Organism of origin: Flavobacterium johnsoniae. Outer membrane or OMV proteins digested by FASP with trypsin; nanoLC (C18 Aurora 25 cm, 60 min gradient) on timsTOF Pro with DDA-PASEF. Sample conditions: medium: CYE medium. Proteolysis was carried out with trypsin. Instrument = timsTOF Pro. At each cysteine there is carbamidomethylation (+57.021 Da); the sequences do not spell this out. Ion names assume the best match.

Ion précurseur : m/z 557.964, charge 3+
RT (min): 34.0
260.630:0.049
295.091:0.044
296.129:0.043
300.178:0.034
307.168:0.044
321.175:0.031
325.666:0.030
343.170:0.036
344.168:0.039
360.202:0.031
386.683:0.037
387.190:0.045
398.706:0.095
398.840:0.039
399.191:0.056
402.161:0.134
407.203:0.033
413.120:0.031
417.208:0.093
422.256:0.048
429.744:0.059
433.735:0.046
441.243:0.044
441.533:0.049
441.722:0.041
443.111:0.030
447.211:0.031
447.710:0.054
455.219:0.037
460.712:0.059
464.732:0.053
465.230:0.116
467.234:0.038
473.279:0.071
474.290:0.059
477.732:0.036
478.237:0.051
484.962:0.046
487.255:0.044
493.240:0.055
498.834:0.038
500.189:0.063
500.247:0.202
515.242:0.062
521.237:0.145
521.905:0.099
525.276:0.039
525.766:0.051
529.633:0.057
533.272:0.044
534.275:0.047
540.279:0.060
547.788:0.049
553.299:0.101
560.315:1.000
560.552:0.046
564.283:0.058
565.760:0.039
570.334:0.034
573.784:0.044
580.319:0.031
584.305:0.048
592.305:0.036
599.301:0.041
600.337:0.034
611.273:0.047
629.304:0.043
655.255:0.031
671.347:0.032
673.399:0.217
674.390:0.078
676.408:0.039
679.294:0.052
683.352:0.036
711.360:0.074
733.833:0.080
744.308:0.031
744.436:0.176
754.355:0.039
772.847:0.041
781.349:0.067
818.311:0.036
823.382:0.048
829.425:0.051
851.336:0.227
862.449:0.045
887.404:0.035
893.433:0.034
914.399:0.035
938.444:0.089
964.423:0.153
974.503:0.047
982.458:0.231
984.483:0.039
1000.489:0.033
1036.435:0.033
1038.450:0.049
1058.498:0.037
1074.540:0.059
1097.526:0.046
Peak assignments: 560.315 -> y5 | 982.458 -> b9-NH3 | 673.399 -> y6 | 500.247 -> b9 2+ | 744.436 -> y7 | 402.161 -> internal TDNA | 398.706 -> b7-H2O 2+ | 473.279 -> y4 | 1074.540 -> y10 | 429.744 -> y8 2+ | 399.191 -> b7-NH3 2+ | 464.732 -> b8 2+ | 547.788 -> b10-H2O 2+ | 487.255 -> y9 2+ | 467.234 -> b4-H2O | 343.170 -> y3-NH3 | 360.202 -> y3 | 580.319 -> b5-H2O
Ranking:
1. QKNNLTDNAISIGQR (99%)
Monoisotopic mass: 1670.8700 Da
Matched intensity: 37%
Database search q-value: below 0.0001
Source protein: Peptidoglycan hydrolase (SAMN05444388_11381, A0A1M5UBY8)
Precursor neutral mass: 1670.870 Da
Residues the ladder does not order: Q1-L5, G13-R15